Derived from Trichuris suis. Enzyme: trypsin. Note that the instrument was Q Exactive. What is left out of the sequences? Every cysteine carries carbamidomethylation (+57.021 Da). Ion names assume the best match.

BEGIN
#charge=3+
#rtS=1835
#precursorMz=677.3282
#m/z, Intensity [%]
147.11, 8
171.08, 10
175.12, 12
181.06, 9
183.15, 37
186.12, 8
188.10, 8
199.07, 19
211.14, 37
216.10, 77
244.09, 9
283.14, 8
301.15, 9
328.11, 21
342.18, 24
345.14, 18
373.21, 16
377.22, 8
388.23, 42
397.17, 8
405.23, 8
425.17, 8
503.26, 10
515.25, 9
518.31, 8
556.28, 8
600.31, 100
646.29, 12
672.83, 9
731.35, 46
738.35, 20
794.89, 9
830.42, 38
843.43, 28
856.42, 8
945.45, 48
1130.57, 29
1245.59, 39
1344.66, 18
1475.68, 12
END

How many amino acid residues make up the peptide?
Number of residues: 18.

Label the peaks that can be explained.
175.12 is y1 +R, 388.23 is y3 +VN, 503.26 is y4 +D, 600.31 is y5 +P, 731.35 is y6 +M, 830.42 is y7 +V, 945.45 is y8 +D, 1130.57 is y10 +GK, 1245.59 is y11 +D, 1344.66 is y12 +V, 672.83 is y12(2+), 738.35 is y13(2+) +M, 794.89 is y14(2+) +I, 843.43 is y15(2+) +P, 216.10 is b2 +TN, 345.14 is b3 +E, 199.07 is b2-17, 328.11 is b3-17, 425.17 is b4-17, 188.10 is a2, 183.15 is internal PI-28, 186.12 is internal GK, 211.14 is internal PI, 244.09 is internal NE, 301.15 is internal DGK, 342.18 is internal PIM, 556.28 is internal PIMVD

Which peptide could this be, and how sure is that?
TNEPIMVDGKDVMPDVNR
Estimated confidence: near certain, 99%